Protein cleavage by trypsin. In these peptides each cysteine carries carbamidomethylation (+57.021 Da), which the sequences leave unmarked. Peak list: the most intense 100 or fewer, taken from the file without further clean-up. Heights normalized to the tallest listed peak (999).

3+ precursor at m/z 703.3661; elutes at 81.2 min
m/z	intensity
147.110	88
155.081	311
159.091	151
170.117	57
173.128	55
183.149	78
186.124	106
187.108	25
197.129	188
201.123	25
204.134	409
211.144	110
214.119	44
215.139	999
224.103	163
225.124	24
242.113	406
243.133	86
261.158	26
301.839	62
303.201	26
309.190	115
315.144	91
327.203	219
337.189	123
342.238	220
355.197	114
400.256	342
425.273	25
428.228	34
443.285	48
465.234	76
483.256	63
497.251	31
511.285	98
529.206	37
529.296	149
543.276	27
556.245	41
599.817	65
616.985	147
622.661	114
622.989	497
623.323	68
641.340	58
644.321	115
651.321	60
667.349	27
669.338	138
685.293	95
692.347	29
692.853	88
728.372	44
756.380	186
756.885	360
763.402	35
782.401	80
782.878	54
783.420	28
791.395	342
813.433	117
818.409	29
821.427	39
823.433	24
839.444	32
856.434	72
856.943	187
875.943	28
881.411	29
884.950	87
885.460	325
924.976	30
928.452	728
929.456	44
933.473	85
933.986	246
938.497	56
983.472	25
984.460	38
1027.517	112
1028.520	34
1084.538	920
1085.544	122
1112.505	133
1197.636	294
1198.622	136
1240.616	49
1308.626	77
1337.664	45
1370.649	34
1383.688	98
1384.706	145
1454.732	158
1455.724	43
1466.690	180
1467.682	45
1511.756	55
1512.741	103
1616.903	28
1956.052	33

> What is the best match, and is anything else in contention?
EIPGSIGAWIGVHFDEPVGK
P(correct): 99%
Other contenders: -

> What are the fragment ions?
147.110 -> y(1) | 155.081 -> internal PG | 159.091 -> immonium W | 173.128 -> internal SI-CO | 183.149 -> internal IP-CO | 186.124 -> y(2)-H2O | 187.108 -> y(2)-NH3 | 197.129 -> internal PV | 201.123 -> internal SI | 204.134 -> y(2) | 211.144 -> internal IP | 215.139 -> a(2) | 224.103 -> internal PGS-H2O | 225.124 -> b(2)-H2O | 242.113 -> internal PGS | 243.133 -> b(2) | 303.201 -> y(3) | 315.144 -> internal GAW | 355.197 -> internal IPGS | 400.256 -> y(4) | 428.228 -> internal IGAW | 483.256 -> internal PGSIGA | 511.285 -> y(5)-H2O | 529.206 -> internal HFDE | 529.296 -> y(5) | 644.321 -> y(6) | 692.347 -> y(12)^2 | 756.380 -> y(14)^2 | 791.395 -> y(7) | 856.434 -> y(16)^2 | 875.943 -> y(17)-H2O^2 | 884.950 -> y(17)^2 | 924.976 -> y(18)-NH3^2 | 928.452 -> y(8) | 929.456 -> y(8) 13C | 933.473 -> y(18)^2 | 1027.517 -> y(9) | 1028.520 -> y(9) 13C | 1084.538 -> y(10) | 1085.544 -> y(10) 13C | 1197.636 -> y(11) | 1383.688 -> y(12) | 1454.732 -> y(13) | 1455.724 -> y(13) 13C | 1511.756 -> y(14)

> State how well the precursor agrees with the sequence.
m/z calculated: 703.3652. Resulting error: +1.2 ppm.